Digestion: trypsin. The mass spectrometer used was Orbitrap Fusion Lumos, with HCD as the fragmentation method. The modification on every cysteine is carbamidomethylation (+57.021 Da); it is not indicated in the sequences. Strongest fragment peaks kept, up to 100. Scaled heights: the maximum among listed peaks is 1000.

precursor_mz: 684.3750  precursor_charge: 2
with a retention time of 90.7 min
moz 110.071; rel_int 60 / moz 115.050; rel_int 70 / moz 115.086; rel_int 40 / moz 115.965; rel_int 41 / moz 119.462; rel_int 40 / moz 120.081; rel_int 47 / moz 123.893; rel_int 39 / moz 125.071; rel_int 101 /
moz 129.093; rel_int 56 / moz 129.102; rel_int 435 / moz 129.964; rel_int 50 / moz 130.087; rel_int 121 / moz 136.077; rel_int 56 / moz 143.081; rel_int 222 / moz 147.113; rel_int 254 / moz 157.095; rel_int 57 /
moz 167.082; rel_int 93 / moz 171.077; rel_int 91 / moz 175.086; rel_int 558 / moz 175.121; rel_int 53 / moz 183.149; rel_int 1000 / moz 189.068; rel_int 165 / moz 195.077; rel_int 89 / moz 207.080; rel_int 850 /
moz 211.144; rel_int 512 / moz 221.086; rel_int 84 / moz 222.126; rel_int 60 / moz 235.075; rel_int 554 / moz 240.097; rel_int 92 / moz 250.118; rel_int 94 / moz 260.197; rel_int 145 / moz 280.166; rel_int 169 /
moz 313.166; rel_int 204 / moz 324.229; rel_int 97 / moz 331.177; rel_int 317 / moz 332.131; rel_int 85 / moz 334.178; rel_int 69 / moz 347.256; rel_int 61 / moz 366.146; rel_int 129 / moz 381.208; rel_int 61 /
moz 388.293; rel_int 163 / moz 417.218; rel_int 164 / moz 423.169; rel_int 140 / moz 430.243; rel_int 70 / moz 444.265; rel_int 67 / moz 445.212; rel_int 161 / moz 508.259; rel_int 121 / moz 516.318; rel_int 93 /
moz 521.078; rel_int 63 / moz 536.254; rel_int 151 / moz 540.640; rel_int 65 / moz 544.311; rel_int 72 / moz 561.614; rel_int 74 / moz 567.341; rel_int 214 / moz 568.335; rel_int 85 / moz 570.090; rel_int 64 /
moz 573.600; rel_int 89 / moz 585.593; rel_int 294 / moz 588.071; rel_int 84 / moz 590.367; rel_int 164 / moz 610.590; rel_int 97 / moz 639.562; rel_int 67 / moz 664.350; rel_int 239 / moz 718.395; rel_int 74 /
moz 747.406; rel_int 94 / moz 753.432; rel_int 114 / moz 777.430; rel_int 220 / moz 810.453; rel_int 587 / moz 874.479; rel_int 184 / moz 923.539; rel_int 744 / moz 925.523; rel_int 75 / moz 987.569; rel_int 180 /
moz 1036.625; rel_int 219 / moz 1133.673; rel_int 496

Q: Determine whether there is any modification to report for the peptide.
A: The answer is yes: oxidation on M1 and oxidation on W8.

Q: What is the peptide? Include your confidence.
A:
  M(+15.99)SPILGYW(+15.99)KIK, good

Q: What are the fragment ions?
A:
* 207.080 = a(2)
* 923.539 = y(7)
* 810.453 = y(6)
* 235.075 = b(2)
* 1133.673 = y(9)
* 129.102 = y(1)-H2O
* 147.113 = y(1)
* 1036.625 = y(8)
* 567.341 = y(9)++
* 417.218 = a(4)
* 590.367 = y(4)
* 388.293 = y(3)
* 445.212 = b(4)
* 536.254 = internal LGYW(+15.99)
* 260.197 = y(2)
* 423.169 = internal GYW(+15.99)
* 130.087 = y(1)-NH3
* 753.432 = y(5)
* 324.229 = internal PIL
* 171.077 = b(2)-CH4SO
* 332.131 = b(3)
* 544.311 = internal PILGY
* 334.178 = internal LGY
* 136.077 = imm Y

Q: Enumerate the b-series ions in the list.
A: b2, b3 and b4.

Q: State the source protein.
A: Glutathione S-transferase class-mu 26 kDa isozyme (P08515, Schistosoma japonicum), residues 1 to 11.

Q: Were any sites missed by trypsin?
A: 1 found, after K9.